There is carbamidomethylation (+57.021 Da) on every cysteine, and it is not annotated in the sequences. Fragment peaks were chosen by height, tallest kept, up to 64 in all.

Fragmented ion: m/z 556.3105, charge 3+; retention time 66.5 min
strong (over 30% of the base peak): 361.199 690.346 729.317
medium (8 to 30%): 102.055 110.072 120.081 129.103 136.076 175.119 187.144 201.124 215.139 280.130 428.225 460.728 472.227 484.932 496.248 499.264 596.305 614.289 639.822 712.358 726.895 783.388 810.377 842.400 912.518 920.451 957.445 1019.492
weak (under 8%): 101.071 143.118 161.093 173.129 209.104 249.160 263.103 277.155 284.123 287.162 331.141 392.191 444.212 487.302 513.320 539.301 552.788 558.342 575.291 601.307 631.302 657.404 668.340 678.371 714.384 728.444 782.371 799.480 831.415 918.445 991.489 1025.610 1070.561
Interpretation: ITPADVEAAAGIAPSKR, probability 90%
Theoretical neutral mass: 1665.9050 Da
Intensity explained: 13%
Bond coverage: 7 of 16
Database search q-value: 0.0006
Residues whose order the peaks leave open: I1-T2, A4-A9, G11-I12, P14-K16
Identified fragments: 102.055: Imm-E, 175.119: y1+, 187.144: a2+, 215.139: b2+, 484.932: y15+++, 487.302: y4+, 558.342: y5+, 678.371: y14++, 726.895: y15++, 728.444: y7+, 799.480: y8+
Likely co-fragmented peptide: RVGDADDITSSLAHAHVDWR [z=4] - 361.199: y2+, 428.225: b4+, 499.264: b5+, 614.289: b6+, 712.358: y5+, 729.317: b7+, 783.388: y6+, 842.400: b8+, 920.451: y7+, 991.489: y8+

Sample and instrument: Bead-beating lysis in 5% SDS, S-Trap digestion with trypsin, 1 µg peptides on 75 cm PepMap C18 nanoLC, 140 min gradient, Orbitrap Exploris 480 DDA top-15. Recorded for this sample: material: tempeh; extract: SDS lysate, S-Trap tryptic peptides. Peptides were generated by digestion with trypsin. Tandem mass spectra were obtained on Orbitrap Exploris 480 by means of HCD fragmentation.